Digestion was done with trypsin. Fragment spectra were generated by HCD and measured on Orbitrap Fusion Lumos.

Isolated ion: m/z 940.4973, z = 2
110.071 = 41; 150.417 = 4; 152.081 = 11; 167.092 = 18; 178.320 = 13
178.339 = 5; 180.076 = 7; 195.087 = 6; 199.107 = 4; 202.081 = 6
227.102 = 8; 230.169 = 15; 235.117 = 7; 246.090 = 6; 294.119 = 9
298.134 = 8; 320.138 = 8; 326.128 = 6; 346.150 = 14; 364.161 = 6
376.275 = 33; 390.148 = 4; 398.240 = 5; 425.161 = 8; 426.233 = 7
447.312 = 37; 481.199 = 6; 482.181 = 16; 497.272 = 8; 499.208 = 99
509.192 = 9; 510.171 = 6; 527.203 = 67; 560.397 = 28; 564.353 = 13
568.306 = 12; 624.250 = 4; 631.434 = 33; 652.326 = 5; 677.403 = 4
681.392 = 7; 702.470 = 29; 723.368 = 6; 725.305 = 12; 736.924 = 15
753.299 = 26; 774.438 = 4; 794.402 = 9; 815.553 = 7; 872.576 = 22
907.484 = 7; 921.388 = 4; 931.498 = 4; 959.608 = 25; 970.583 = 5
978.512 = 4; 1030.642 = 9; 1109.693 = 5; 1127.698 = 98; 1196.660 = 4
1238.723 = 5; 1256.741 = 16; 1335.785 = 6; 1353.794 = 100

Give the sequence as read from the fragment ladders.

The neutral mass calculated from the precursor m/z 940.4973 and charge 2+ is 1878.980 Da.

y ions in order from the C-terminus, measured from water plus a proton (19.018):
y1 376.275: +357.257 = K(+229.16)
y2 447.312: +71.037 = A
y3 560.397: +113.085 = L/I
y4 631.434: +71.037 = A
y5 702.470: +71.036 = A
y6 815.553: +113.083 = L/I
y7 872.576: +57.023 = G
y8 959.608: +87.032 = S
y9 1030.642: +71.034 = A
y10 1127.698: +97.056 = P
y11 1256.741: +129.043 = E
y12 1353.794: +97.053 = P
MH+ - last y ion: 526.19 = a gap that this step does not resolve

b fragments, read from the N-terminus, starting with one proton (1.007):
b2 202.081: +201.074 = a mass that would fit N + S
b4 390.148: +188.067 = a mass that would fit G + M, or S + T
b5 527.203: +137.055 = H
b6 624.250: +97.047 = P
b7 753.299: +129.049 = E
b9 921.388: +168.089 = a mass that would fit A + P

So far the sequence reads (201.074 Da)(188.067 Da)HPEPASGLAALAK[TMT6plex], with masses in place of the unread parts. I and L are not distinguished.

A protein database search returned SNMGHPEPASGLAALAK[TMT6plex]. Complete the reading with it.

201.074 Da is SN, whose residues add up to 201.075.
188.067 Da is MG, whose residues add up to 188.062.
Peptide mass: 1878.982 Da (calculated).

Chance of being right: 99%
Fragment assignments: imm(H) (110.07); int(GH-28) (167.09); int(GH) (195.09); int(PE-28) (199.11); b2 (202.08); int(PE) (227.10); intact tag (230.17); int(HP) (235.12); int(NM) (246.09); int(MGH) (326.13); int(HPE-18) (346.15); int(HPE) (364.16); y1 (376.28); b4 (390.15); int(PASGL) (426.23); y2 (447.31); int(PASGLA) (497.27); a5 (499.21); b5-18 (509.19); b5-17 (510.17); b5 (527.20); y3 (560.40); y10^2+ (564.35); b6 (624.25); y4 (631.43); y12^2+ (677.40); y5 (702.47); a7 (725.31); y13-18^2+ (736.92); b7 (753.30); y14^2+ (774.44); y6 (815.55); y7 (872.58); b9 (921.39); prec-18^2+ (931.50); y8 (959.61); y9 (1030.64); y10-18 (1109.69); y10 (1127.70); y11-18 (1238.72); y11 (1256.74); y12-18 (1335.79); y12 (1353.79)